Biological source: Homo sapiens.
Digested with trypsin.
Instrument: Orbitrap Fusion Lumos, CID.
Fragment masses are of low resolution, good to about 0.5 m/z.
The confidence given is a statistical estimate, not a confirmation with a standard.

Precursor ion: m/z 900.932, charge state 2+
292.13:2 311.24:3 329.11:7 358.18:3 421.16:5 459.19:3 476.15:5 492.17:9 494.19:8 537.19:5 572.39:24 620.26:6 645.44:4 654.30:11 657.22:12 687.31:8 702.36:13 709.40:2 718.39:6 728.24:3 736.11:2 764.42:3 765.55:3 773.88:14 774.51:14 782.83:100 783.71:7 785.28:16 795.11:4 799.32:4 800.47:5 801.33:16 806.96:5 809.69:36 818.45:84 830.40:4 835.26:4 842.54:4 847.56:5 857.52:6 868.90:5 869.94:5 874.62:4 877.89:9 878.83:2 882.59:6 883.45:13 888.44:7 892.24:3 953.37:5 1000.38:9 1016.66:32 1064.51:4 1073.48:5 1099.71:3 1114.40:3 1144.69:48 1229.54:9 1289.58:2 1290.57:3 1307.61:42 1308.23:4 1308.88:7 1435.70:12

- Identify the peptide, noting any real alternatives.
  [TMT6plex]-QTIDNSQGAYQEAF
Confidence in the match: secure
Close rivals: none in contention

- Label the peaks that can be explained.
  358.18 b1+, 459.19 b2+, 476.15 y4-H2O+, 494.19 y4+, 572.39 b3+, 657.22 y5+, 687.31 b4+, 728.24 y6+, 785.28 y7+, 801.33 b5+, 888.44 b6+, 1000.38 y9+, 1016.66 b7+, 1073.48 b8+, 1114.40 y10+, 1144.69 b9+, 1229.54 y11+, 1289.58 b10-H2O+, 1290.57 b10-NH3+, 1307.61 b10+, 1435.70 b11+

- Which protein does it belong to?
  14-3-3 protein theta (YWHAQ, P27348), residues 140 to 153.

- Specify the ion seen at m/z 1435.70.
  Peak at m/z 1435.70, assigned b11+: the first 11 residues (QTIDNSQGAYQ), charge 1+.